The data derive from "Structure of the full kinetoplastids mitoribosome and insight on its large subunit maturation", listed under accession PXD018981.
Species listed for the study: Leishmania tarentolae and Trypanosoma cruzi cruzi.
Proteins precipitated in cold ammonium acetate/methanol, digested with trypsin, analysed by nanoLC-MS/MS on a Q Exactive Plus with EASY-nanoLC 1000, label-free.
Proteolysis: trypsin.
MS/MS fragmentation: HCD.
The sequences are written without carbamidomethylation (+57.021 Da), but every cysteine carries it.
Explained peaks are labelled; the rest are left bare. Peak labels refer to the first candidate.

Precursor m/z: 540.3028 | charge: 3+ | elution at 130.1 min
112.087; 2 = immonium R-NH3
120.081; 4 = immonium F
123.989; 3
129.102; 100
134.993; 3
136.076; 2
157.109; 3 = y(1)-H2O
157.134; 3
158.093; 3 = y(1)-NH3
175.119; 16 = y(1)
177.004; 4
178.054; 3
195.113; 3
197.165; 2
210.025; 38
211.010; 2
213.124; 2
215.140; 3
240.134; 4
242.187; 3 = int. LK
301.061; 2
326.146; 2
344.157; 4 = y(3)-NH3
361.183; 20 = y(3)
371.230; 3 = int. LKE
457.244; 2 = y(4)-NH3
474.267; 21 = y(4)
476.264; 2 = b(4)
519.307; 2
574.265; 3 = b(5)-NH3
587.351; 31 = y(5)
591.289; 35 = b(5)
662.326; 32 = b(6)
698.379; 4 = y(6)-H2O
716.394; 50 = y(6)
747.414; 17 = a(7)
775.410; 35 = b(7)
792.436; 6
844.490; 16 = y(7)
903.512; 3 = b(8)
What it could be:
1. RFATDALKELLGER	0.99
Elemental formula: C71H119N21O22; Theoretical neutral mass: 1617.8839 Da; Explained intensity: 63%; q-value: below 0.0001; Protein: Uncharacterized protein (LtaPh_2706400, A0A640KK59); Location: 380-393; Taxon: Leishmania tarentolae; Observed mass: 1617.887 Da; Order not shown by the fragments: R1-T4, G12-E13